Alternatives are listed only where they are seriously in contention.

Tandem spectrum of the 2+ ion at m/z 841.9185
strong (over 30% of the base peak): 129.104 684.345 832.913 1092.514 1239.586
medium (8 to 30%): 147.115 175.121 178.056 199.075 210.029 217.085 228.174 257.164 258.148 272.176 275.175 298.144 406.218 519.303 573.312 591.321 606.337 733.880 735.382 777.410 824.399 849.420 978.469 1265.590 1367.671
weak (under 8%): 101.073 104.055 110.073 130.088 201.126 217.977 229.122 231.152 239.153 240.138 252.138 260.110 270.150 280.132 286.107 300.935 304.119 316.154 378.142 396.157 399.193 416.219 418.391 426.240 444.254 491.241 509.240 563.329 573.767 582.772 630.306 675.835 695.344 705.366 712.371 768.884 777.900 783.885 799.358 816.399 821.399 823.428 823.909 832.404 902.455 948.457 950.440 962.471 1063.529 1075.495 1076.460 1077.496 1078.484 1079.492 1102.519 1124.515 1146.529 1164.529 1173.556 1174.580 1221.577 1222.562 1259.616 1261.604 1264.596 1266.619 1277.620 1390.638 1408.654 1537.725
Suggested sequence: ESVKFNENESLMQK (very high, 99%)
PTMs: none | Precursor mass error: +14.4 ppm | Share of listed intensity explained: 71% | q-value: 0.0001 | Protein: ATP-dependent Clp protease ATP-binding subunit ClpX (clpX, A0A1D2K6L5) | Protein positions: 271-284 | Observed mass: 1681.822 Da | Stretches of unproven order: E1-S2
Ions assigned: 101.073 [Q immonium], 104.055 [M immonium], 129.104 [y1-H2O+], 130.088 [y1-NH3+], 147.115 [y1+], 199.075 [b2-H2O+], 201.126 [int. SL], 217.085 [b2+], 228.174 [int. VK], 257.164 [y2-H2O+], 258.148 [y2-NH3+], 260.110 [int. MQ], 275.175 [y2+], 298.144 [b3-H2O+], 316.154 [b3+], 406.218 [y3+], 426.240 [b4-H2O+], 444.254 [b4+], 519.303 [y4+], 563.329 [a5+], 573.312 [b5-H2O+], 573.767 [b10-H2O++], 582.772 [b10++], 591.321 [b5+], 606.337 [y5+], 630.306 [b11-H2O++], 675.835 [y11-NH3++], 684.345 [y11++], 705.366 [b6+], 733.880 [y12++], 735.382 [y6+], 768.884 [y13-NH3++], 816.399 [b7-H2O+], 832.404 [y7-NH3+], 832.913 [prec-H2O++], 849.420 [y7+], 948.457 [b8+], 978.469 [y8+], 1075.495 [y9-NH3+], 1077.496 [b9+], 1092.514 [y9+], 1146.529 [b10-H2O+], 1164.529 [b10+], 1221.577 [y10-H2O+], 1222.562 [y10-NH3+], 1239.586 [y10+], 1259.616 [b11-H2O+], 1277.620 [b11+], 1367.671 [y11+], 1390.638 [b12-H2O+], 1408.654 [b12+]

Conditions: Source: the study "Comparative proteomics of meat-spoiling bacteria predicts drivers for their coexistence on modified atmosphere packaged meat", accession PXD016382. Experimental condition: material: bacterial cells; medium: meat simulation medium; time: exponential growth phase. Protease: trypsin. Mass spectrometer Q Exactive HF-X, fragmentation HCD.